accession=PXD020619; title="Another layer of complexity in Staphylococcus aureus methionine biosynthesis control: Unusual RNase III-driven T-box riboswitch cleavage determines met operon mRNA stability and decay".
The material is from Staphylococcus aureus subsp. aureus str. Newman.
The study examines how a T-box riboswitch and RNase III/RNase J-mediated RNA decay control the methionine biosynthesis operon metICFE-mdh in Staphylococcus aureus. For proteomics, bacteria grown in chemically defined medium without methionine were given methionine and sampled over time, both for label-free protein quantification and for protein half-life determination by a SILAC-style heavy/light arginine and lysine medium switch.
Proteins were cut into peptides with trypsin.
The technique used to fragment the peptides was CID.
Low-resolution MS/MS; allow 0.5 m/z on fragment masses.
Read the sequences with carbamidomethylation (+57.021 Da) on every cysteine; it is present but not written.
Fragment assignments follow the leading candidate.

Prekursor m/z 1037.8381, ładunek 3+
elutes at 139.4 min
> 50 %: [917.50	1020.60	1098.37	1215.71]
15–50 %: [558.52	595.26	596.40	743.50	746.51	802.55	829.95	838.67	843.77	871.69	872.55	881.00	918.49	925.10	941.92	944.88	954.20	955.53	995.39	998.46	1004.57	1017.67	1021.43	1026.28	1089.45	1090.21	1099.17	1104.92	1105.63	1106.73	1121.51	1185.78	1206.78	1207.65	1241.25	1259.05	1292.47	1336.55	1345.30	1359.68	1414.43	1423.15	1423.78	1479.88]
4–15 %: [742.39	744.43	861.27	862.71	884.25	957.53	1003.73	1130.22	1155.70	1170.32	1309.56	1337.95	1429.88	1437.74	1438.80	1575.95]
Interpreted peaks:
917.50: b(8)
1098.37: y(20)^2
1206.78: y(11)
1105.63: y(10)
743.50: y(7)
871.69: y(8)
1207.65: y(11)+i
1106.73: y(10)+i
838.67: b(15)^2
918.49: b(8)+i
802.55: b(7)
596.40: y(6)
941.92: y(17)^2
872.55: y(8)+i
744.43: y(7)+i
1155.70: y(21)^2
Candidates: {"GK[Label:13C(6)15N(2)]ENAFFDPNTEM[Oxidation]GLTETAYQFTAGVLK[Label:13C(6)15N(2)]": "probable, 90%"}
PTMs: a heavy SILAC label on K2, oxidation on M13 and a heavy SILAC label on K28
Chemical formula: C126[13C]12H207N29[15N]4O46S
Calculated monoisotopic mass: 3110.4878 Da
Precursor mass error: +1.5 ppm
Intensity explained: 30%
Bonds covered: 9 of 27
Precursor neutral mass: 3110.492 Da